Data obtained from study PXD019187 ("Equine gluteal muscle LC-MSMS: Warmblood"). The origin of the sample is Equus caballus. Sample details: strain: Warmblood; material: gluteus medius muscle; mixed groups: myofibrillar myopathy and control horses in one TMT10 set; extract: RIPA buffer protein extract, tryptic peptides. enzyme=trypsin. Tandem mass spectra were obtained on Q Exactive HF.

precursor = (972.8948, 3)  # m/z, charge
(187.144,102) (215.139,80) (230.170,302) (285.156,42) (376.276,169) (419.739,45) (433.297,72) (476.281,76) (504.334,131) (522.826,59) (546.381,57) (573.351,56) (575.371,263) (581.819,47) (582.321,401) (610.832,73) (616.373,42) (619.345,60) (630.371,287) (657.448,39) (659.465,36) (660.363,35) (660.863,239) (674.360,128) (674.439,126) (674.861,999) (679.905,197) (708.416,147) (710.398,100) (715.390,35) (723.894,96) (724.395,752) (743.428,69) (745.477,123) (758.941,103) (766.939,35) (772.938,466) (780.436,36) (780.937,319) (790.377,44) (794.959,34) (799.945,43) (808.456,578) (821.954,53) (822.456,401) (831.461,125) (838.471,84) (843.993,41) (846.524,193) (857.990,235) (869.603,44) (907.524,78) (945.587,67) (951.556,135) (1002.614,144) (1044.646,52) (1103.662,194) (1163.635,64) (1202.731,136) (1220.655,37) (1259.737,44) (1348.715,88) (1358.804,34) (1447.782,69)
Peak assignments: y1 +K(tmt) at 376.276 | y2 +Q at 504.334 | y3 +A at 575.371 | y4 +V at 674.439 | y5 +A at 745.477 | y6 +T at 846.524 | y8 +GV at 1002.614 | y9 +T at 1103.662 | y10 +V at 1202.731 | b5 at 1044.646 | b5 2+ at 522.826 | b6 2+ +T at 573.351 | b7 +N at 1259.737 | b7 2+ at 630.371 | b8 +V at 1358.804 | b8 2+ at 679.905 | b9 2+ +G at 708.416 | b10 2+ +E at 772.938 | b11 2+ +A at 808.456 | b12 2+ +V at 857.990 | b13 2+ +V at 907.524 | b11-NH3 2+ at 799.945 | whole tag at 230.170
Shortlist: {"(tmt)-TK(tmt)EQVTNVGEAVVTGVTAVAQK(tmt)": "99%"}
Modified residues: a TMT 6/10/11-plex tag on the N-terminus, a TMT 6/10/11-plex tag on K2 and a TMT 6/10/11-plex tag on K22; Chemical formula: C119[13C]12H225N30[15N]3O40; Monoisotopic mass: 2915.6900 Da; Error: -9.4 ppm; Intensity explained: 43%; Bond coverage: 16 of 21; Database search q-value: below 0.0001; Organism: Equus caballus; Order taken from the database: T1-V5, G15-V16